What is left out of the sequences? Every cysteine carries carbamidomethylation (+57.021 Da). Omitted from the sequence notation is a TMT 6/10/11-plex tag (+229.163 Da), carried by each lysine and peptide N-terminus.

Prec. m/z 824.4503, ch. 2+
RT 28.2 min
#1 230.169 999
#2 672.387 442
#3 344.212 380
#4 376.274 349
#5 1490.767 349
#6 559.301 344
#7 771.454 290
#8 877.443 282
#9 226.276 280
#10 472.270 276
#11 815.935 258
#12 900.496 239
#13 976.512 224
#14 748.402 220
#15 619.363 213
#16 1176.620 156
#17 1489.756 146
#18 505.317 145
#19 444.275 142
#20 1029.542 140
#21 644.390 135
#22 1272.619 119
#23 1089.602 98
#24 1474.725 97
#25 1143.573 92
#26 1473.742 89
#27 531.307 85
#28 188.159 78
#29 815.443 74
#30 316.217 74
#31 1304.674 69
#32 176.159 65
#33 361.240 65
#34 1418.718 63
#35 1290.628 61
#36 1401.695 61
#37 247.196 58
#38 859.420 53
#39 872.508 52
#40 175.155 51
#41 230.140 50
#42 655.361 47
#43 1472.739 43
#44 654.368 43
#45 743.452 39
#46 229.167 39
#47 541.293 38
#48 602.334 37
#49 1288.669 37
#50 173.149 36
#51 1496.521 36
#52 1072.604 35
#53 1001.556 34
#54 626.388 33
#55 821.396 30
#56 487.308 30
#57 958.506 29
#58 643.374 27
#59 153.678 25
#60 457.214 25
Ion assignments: y_1 376.274; y_2 505.317; y_3 619.363; y_4 748.402; y_5 877.443; y_6 976.512; y_7 1089.602; y_8 1176.620; y_9 1304.674; b_1 344.212; b_2 472.270; b_3 559.301; b_4 672.387; b_5 771.454; b_6 900.496; b_7 1029.542; b_8 1143.573; b_9 1272.619; y_2-H2O 487.308; y_3-NH3 602.334; y_6-H2O 958.506; b_3-H2O 541.293; b_4-NH3 655.361; a_1 316.217; a_2 444.275; a_3 531.307; a_4 644.390; p-H2O++ 815.443; p-NH3++ 815.935; cleaved tag 230.169
Top candidate: NQSLVEENEK (confidence 99%)
Formula: C64[13C]8H120N16[15N]2O25 | Theoretical neutral mass: 1646.8881 Da | Precursor error: -1.3 ppm | Matched intensity: 74% | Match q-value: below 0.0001

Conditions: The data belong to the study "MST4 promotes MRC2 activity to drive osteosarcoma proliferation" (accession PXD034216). Organism: Homo sapiens. Experimental condition: strain: SaOS-2; material: osteosarcoma cells; tmt mix: MST4 overexpression and empty vector control, three replicates each. Digestion of the proteins employed trypsin. These are HCD spectra acquired on Orbitrap Fusion.